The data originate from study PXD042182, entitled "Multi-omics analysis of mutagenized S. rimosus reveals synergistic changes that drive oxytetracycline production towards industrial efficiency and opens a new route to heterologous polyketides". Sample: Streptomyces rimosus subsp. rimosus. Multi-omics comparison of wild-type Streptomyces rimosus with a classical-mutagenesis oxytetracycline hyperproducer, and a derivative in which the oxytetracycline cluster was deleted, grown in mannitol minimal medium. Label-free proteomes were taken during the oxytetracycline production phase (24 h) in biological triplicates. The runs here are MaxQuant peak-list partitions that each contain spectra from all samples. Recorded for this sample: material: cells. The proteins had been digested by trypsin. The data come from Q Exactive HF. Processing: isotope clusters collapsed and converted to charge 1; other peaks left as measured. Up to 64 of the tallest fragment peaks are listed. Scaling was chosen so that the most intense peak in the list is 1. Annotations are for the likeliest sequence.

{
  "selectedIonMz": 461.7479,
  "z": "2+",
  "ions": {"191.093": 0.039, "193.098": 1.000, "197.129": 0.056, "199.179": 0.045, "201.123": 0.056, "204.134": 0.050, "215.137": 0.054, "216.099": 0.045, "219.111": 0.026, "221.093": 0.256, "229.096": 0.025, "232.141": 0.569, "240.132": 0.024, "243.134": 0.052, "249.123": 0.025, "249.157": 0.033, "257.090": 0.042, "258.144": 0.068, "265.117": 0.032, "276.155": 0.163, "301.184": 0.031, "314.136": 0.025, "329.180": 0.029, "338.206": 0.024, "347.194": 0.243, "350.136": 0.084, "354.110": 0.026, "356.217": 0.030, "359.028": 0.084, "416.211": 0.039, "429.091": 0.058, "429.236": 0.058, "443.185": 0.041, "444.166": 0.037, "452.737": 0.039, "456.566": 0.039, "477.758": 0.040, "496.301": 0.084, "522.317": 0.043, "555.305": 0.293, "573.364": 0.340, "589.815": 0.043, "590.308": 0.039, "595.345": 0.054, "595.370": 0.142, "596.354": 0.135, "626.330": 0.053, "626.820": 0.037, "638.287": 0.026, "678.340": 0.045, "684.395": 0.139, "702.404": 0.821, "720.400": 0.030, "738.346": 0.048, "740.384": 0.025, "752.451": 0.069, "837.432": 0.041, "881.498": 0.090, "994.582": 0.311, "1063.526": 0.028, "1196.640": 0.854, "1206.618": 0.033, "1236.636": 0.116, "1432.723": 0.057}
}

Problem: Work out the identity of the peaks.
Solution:
193.10 → a2
221.09 → b2
243.13 → int(EL)
258.14 → y2-H2O
276.16 → y2
329.18 → y3-H2O
338.21 → int(ELL-H2O)
347.19 → y3
350.14 → b3
356.22 → int(ELL)
573.36 → y5
684.40 → y6-H2O
702.40 → y6

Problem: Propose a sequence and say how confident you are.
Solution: GYELLAEK - very likely

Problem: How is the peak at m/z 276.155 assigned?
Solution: m/z 276.155, ion y2, the last 2 residues (EK), charge 1+.

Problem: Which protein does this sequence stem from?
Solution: DNA topoisomerase 1 (topA, A0ABY3Z1Z7), residues 875 to 882.

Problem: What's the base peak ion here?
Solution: The identity of the m/z 193.098 peak is a2: the first 2 residues (GY), charge 1+, minus CO.

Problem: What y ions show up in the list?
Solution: y2, y3, y5 and y6.